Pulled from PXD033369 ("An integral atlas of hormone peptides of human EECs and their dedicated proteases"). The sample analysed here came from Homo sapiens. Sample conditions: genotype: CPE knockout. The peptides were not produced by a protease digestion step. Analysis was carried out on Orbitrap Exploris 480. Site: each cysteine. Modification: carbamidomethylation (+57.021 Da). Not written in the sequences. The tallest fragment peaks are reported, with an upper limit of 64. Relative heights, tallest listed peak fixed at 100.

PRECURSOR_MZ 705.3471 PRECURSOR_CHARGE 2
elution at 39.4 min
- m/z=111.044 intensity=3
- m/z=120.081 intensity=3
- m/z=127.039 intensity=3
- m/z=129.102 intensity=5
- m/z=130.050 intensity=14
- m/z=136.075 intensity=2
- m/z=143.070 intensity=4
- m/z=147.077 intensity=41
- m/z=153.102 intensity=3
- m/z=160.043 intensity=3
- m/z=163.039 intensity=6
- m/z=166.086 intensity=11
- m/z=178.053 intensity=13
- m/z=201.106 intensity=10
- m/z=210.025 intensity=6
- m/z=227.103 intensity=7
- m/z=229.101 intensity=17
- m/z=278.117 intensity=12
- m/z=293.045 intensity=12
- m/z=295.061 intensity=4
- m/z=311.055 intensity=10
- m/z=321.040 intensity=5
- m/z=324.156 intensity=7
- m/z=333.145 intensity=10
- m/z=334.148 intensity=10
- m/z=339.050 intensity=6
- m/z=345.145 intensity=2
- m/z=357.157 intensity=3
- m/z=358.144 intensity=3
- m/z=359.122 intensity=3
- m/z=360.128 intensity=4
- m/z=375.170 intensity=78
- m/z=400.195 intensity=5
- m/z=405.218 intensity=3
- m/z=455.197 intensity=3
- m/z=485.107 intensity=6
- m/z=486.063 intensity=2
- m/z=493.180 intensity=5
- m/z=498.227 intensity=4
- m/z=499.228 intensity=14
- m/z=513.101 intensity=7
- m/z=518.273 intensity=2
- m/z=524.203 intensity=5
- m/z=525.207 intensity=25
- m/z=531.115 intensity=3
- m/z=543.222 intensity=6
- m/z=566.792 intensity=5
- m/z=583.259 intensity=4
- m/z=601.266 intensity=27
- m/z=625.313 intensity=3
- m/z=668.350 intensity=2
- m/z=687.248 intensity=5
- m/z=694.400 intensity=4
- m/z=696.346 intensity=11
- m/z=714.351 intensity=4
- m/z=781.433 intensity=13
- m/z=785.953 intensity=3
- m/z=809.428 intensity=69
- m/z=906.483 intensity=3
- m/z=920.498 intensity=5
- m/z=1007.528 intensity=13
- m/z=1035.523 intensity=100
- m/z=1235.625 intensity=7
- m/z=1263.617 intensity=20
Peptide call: DGARPQALPEPMQ [99%]
Modifications: none
Chemical formula: C59H96N18O20S
Calculated mass: 1408.6769 Da
Error: +1.9 ppm
Intensity explained: 68%
Backbone bonds with an ion: 8 of 12
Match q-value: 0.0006
Organism: Homo sapiens
Precursor neutral mass: 1408.680 Da
Identified fragments: 130.050 y1-17; 147.077 y1; 201.106 int. PM-28; 227.103 int. PE; 229.101 int. PM; 278.117 y2; 324.156 int. PEP; 357.157 y3-18; 358.144 y3-17; 375.170 y3; 400.195 b4; 405.218 b8(2+); 455.197 int. PEPM; 566.792 b11(2+); 583.259 y5-18; 601.266 y5; 625.313 b6; 668.350 a7; 696.346 b7; 714.351 y6; 781.433 a8; 809.428 b8; 906.483 b9; 1007.528 a10; 1035.523 b10; 1235.625 a12; 1263.617 b12